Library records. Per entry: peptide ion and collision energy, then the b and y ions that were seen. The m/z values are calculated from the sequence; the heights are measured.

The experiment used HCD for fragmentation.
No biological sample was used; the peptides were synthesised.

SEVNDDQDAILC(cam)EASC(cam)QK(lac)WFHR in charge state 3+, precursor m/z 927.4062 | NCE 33
175.12  664 (y1)
217.08  999 (b2)
312.18  264 (y2)
316.15  273 (b3)
459.25  292 (y3)
645.33  202 (y4)
710.82  176 (y10^2)

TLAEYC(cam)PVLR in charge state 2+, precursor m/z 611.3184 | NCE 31
175.12  224 (y1)
215.14  747 (b2)
286.18  155 (b3)
288.20  38 (y2)
322.68  8 (y5^2)
387.27  26 (y3)
404.21  9 (y6^2)
415.22  52 (b4)
484.32  308 (y4)
504.25  189 (y8^2)
644.35  298 (y5)
807.42  514 (y6)
934.43  8 (b8)
936.46  470 (y7)
1007.50  999 (y8)
1120.58  31 (y9)

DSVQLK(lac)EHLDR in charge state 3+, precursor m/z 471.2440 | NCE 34
175.12  790 (y1)
203.07  371 (b2)
270.65  163 (y4^2)
290.15  294 (y2)
302.13  33 (b3)
335.17  49 (y5^2)
403.23  474 (y3)
435.23  493 (y6^2)
491.77  520 (y7^2)
540.29  878 (y4)
555.80  111 (y8^2)
605.33  65 (y9^2)
669.33  999 (y5)
869.45  871 (y6)
982.53  404 (y7)
1110.59  48 (y8)

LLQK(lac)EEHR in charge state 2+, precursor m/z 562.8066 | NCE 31
175.12  926 (y1)
227.18  349 (b2)
312.18  672 (y2)
355.23  92 (b3)
385.69  64 (y5^2)
449.72  396 (y6^2)
506.26  454 (y7^2)
555.35  17 (b4)
570.26  483 (y4)
684.39  45 (b5)
770.38  821 (y5)
813.44  12 (b6)
898.44  999 (y6)
950.49  17 (b7)
1011.52  146 (y7)

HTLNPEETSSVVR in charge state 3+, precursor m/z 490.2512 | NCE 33
175.12  562 (y1)
239.11  185 (b2)
274.19  65 (y2)
282.15  34 (b5^2)
352.20  64 (b3)
373.26  90 (y3)
460.29  158 (y4)
466.24  999 (b4)
502.26  33 (y9^2)
547.32  295 (y5)
648.37  436 (y6)
692.34  151 (b6)
777.41  605 (y7)
821.38  50 (b7)
906.45  57 (y8)

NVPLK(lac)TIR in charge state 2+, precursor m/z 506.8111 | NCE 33
175.12  84 (y1)
214.12  72 (b2)
288.20  32 (y2)
295.19  7 (y4^2)
311.17  5 (b3)
351.73  21 (y5^2)
389.25  57 (y3)
400.26  473 (y6^2)
449.79  4 (y7^2)
589.37  207 (y4)
702.45  157 (y5)
799.50  999 (y6)

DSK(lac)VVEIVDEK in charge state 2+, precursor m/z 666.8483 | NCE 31
147.11  317 (y1)
203.07  80 (b2)
276.16  368 (y2)
301.16  10 (b5^2)
365.68  13 (b6^2)
391.18  327 (y3)
403.18  999 (b3)
416.23  3 (y7^2)
490.25  257 (y4)
502.25  260 (b4)
565.82  45 (y9^2)
593.80  8 (b10^2)
601.32  106 (b5)
603.33  283 (y5)
730.36  21 (b6)
732.38  311 (y6)
831.45  802 (y7)
843.45  49 (b7)
930.51  559 (y8)
942.51  4 (b8)
1130.63  61 (y9)
1186.58  27 (b10)

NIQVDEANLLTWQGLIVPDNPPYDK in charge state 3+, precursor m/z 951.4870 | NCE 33
147.11  61 (y1)
228.13  270 (b2)
262.14  39 (y2)
356.19  318 (b3)
425.20  25 (y3)
455.26  91 (b4)
522.26  130 (y4)
522.75  16 (y9^2)
570.29  39 (b5)
619.31  893 (y5)
699.33  29 (b6)
733.35  314 (y6)
770.37  73 (b7)
848.38  56 (y7)
884.41  64 (b8)
945.43  999 (y8)
997.49  156 (b9)
1044.50  347 (y9)
1110.58  38 (b10)
1157.58  179 (y10)
1211.63  41 (b11)
1270.67  61 (y11)
1327.69  152 (y12)
1397.71  14 (b12)
1455.75  21 (y13)

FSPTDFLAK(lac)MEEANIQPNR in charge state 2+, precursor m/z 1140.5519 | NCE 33
175.12  456 (y1)
235.11  66 (b2)
289.16  44 (y2)
332.16  66 (b3)
386.21  973 (y3)
433.21  289 (b4)
514.27  349 (y4)
548.24  120 (b5)
627.36  151 (y5)
741.40  132 (y6)
808.39  69 (b7)
812.44  377 (y7)
879.42  53 (b8)
941.48  309 (y8)
1070.52  607 (y9)
1201.56  999 (y10)
1401.68  779 (y11)
1472.72  892 (y12)
1585.80  406 (y13)
1732.87  124 (y14)